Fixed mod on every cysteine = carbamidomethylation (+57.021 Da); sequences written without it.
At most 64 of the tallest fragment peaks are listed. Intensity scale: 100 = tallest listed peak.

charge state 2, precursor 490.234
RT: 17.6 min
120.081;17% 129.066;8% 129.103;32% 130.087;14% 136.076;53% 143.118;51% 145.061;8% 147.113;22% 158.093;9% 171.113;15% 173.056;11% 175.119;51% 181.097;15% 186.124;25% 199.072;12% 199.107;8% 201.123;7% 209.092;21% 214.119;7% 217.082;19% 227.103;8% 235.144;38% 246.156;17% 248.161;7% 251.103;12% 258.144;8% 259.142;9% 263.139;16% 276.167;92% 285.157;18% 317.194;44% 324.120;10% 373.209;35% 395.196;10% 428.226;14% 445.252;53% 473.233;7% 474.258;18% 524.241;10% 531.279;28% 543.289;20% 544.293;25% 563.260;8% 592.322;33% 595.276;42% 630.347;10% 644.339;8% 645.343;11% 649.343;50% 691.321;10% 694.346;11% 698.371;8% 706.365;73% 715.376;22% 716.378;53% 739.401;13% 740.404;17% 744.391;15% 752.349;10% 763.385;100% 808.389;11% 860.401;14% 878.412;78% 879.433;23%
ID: TDGGGFQAAR
Estimated probability: 99%
PTMs: none
Elemental formula: C40H62N14O15
Matched intensity: 38%
Bonds covered: 9 of 9
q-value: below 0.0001
Measured neutral mass: 978.453 Da
Order taken from the database: none
Annotated peaks: y1 (175.12); y2 (246.16); y3 (317.19); y4 (445.25); y5 (592.32); y6 (649.34); y7 (706.37); y8 (763.39); y9 (878.41); b2 (217.08); y1-17 (158.09); y4-17 (428.23); y9-18 (860.40); b2-18 (199.07); immonium F (120.08)
Probable second peptide in the scan: GLNVAEM(+15.99)TK, charge 2, m/z 489.75; its peaks: y1 (147.11); b2 (171.11); y2 (248.16); b3 (285.16); y3 (395.20); y4 (524.24); y5 (595.28); y6 (694.35); y7 (808.39)

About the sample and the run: The sample was taken from Moorella thermoacetica ATCC 39073. Digestion enzyme: trypsin. Fragmentation: HCD; instrument: Orbitrap Fusion Lumos.